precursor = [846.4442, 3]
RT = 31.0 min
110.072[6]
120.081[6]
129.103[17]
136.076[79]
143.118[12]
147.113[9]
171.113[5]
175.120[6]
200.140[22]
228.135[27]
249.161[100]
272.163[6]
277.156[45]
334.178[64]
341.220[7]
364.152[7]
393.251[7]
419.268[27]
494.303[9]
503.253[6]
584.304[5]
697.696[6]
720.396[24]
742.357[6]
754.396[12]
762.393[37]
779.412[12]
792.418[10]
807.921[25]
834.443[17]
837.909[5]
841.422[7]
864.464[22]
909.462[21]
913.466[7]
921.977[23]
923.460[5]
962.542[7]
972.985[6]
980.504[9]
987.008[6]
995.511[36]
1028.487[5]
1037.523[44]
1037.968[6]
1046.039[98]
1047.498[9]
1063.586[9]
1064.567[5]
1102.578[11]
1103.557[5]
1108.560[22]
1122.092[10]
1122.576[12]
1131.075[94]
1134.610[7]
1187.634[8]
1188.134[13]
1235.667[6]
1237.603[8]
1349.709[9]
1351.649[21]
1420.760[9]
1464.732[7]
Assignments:
147.113	y1 +K
393.251	y3 +FV
494.303	y4 +T
720.396	y6 +PE
834.443	y7 +N
962.542	y8 +K
1063.586	y9 +T
1134.610	y10 +A
1235.667	y11 +T
1349.709	y12 +N
1420.760	y13 +A
779.412	y14^2+ +H
807.921	y15^2+ +G
864.464	y16^2+ +I
921.977	y17^2+ +D
995.511	y18^2+ +F
1046.039	y19^2+ +T
1102.578	y20^2+ +I
1131.075	y21^2+ +G
754.396	y21^3+
1187.634	y22^2+ +L
277.156	b2 +YL
334.178	b3 +G
980.504	b9
909.462	b17^2+
129.103	y1-H2O
913.466	y17-NH3^2+
987.008	y18-NH3^2+
1037.523	y19-NH3^2+
1122.092	y21-H2O^2+
1122.576	y21-NH3^2+
249.161	a2
143.118	int. LG-CO
171.113	int. LG
272.163	int. GIT
364.152	int. TFD
110.072	H immonium
120.081	F immonium
136.076	Y immonium
1188.134	y22^2+ iso1
Possible sequences:
- YLGITFDIGHANTATKNPETFVK (confidence 0.99)
Modifications: none
Calculated monoisotopic mass: 2536.2962 Da
Bond coverage: 20 of 22
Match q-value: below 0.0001
Protein's organism: Methanococcus maripaludis
Measured neutral mass: 2536.311 Da

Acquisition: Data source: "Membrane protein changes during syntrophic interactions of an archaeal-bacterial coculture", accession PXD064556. The study covers Nitratidesulfovibrio vulgaris str. Hildenborough and Methanococcus maripaludis S2. Experimental condition: material: whole cells; medium: CCMA medium, anaerobic, 37 °C; time: stationary phase. For digestion, trypsin was used. Precursors were fragmented using HCD; instrument: Orbitrap Exploris 480.